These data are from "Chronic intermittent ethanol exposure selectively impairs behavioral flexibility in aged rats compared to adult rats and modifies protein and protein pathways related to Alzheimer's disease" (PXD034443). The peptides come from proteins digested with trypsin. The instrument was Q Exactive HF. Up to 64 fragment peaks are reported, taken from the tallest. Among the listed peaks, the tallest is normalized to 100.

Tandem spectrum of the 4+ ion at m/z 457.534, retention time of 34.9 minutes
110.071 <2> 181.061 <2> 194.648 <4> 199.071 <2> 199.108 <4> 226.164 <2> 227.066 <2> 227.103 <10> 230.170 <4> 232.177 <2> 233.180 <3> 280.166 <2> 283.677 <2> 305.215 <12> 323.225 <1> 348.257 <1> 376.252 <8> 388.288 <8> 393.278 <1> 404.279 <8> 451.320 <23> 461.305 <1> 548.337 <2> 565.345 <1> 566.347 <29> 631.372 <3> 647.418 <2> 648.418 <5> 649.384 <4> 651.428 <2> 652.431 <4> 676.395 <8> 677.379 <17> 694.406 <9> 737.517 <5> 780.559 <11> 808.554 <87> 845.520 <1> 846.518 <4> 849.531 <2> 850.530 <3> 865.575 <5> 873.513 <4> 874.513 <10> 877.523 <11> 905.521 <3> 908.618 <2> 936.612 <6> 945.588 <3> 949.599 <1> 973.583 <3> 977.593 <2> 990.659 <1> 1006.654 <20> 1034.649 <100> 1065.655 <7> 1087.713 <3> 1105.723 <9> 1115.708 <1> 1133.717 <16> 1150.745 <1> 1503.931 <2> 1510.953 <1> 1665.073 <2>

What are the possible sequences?
[TMTpro]-AK[TMTpro]PEVQDK[TMTpro]
ID confidence: confident

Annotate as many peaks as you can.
[(1034.649, "b4"), (808.554, "b2"), (566.347, "y2"), (451.320, "y1"), (1006.654, "a4"), (677.379, "y3-NH3"), (1133.717, "b5"), (305.215, "cleaved tag"), (780.559, "a2"), (227.103, "internal PE"), (694.406, "y3"), (1105.723, "a5"), (376.252, "b1"), (676.395, "y3-H2O"), (199.108, "internal PE-CO"), (226.164, "y1++"), (283.677, "y2++"), (548.337, "y2-H2O"), (1115.708, "b5-H2O"), (348.257, "a1")]